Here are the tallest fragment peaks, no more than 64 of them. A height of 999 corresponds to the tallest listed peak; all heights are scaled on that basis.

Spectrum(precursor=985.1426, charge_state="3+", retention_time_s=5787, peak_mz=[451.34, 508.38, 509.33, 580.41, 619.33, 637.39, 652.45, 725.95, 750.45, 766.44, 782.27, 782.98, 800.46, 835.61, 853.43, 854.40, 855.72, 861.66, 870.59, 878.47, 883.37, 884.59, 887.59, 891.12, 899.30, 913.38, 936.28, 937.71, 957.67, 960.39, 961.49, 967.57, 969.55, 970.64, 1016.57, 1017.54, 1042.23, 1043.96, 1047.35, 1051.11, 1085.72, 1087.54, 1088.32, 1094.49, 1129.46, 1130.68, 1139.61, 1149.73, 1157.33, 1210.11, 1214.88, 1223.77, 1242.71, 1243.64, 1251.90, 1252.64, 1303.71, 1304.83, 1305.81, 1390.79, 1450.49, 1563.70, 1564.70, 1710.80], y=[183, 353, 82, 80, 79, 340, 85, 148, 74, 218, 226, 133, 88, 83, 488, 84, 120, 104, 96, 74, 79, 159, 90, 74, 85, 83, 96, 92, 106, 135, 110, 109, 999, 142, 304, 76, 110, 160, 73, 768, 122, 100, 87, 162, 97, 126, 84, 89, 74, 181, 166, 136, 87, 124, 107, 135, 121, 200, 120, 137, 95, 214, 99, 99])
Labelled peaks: 969.55 [b13++], 1051.11 [b14++], 853.43 [y5], 508.38 [y2], 637.39 [y3], 1016.57 [y6], 782.27 [b10++], 766.44 [y4], 1563.70 [b10], 451.34 [y1], 1094.49 [b15++], 725.95 [b9++], 1390.79 [y9], 1223.77 [b17++], 1243.64 [y8], 1085.72 [b15-H2O++], 1042.23 [b14-H2O++], 1087.54 [b6], 1710.80 [b11], 1564.70 [b10 isotope], 1450.49 [b9], 652.45 [b8++], 854.40 [y5 isotope], 913.38 [b12++], 509.33 [y2 isotope], 580.41 [b2], 883.37 [y12++], 619.33 [y3-H2O], 1017.54 [y6 isotope]
Best hit: [TMTpro]-C[Carbamidomethyl]N[Deamidated]ENYTTDFIFNLYSEEGK[TMTpro]
Match probability: 70%
Alternative assignments: [TMTpro]-C[Carbamidomethyl]NEN[Deamidated]YTTDFIFNLYSEEGK[TMTpro] - 25%
Protein: ATP-dependent 6-phosphofructokinase, muscle type (PFKM, P08237); Residues: 631-649; Taxon: Homo sapiens; Measured neutral mass: 2952.406 Da

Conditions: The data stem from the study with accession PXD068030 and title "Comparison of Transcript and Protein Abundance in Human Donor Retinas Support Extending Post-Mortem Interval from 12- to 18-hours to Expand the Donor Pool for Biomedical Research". The origin of the sample is Homo sapiens. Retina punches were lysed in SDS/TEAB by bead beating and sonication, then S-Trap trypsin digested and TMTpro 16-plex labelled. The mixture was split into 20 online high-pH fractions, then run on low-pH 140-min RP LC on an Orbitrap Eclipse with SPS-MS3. Experimental condition: material: retina (macular punch inferior to fovea); mixed in multiplex: post-mortem interval 12 h and 18 h, 7 donors; fraction: high pH fraction 27% acetonitrile. The protease here was trypsin. Peptides were fragmented with CID and the spectra were recorded on Orbitrap Eclipse. Fragment tolerance: 0.5 m/z.